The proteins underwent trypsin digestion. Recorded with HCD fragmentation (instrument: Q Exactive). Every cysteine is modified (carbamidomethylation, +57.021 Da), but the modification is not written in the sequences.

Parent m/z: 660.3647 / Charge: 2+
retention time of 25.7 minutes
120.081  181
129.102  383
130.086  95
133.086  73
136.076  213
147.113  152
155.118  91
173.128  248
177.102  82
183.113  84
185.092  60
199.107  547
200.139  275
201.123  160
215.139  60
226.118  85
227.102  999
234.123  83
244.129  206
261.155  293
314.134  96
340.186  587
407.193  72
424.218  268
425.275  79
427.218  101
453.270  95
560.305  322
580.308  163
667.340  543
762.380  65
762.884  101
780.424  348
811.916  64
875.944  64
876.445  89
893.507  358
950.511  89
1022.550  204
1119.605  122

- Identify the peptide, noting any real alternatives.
    LSPELISGVYNK	99%

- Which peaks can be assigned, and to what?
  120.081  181 [?]
129.102  383 [y1-H2O]
130.086  95 [y1-NH3]
133.086  73 [?]
136.076  213 [imm Y]
147.113  152 [y1]
155.118  91 [?]
173.128  248 [a2]
177.102  82 [?]
183.113  84 [b2-H2O]
185.092  60 [int. SP]
199.107  547 [int. PE-CO]
200.139  275 [?]
201.123  160 [b2]
215.139  60 [?]
226.118  85 [?]
227.102  999 [int. PE]
234.123  83 [?]
244.129  206 [y2-NH3]
261.155  293 [y2]
314.134  96 [int. SPE]
340.186  587 [int. PEL]
407.193  72 [y3-NH3]
424.218  268 [y3]
425.275  79 [?]
427.218  101 [b4]
453.270  95 [int. PELI]
560.305  322 [y10^2+]
580.308  163 [y5]
667.340  543 [y6]
762.380  65 [?]
762.884  101 [?]
780.424  348 [y7]
811.916  64 [?]
875.944  64 [?]
876.445  89 [?]
893.507  358 [y8]
950.511  89 [?]
1022.550  204 [y9]
1119.605  122 [y10]

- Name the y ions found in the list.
  y1, y2, y3, y5, y6, y7, y8, y9 and y10.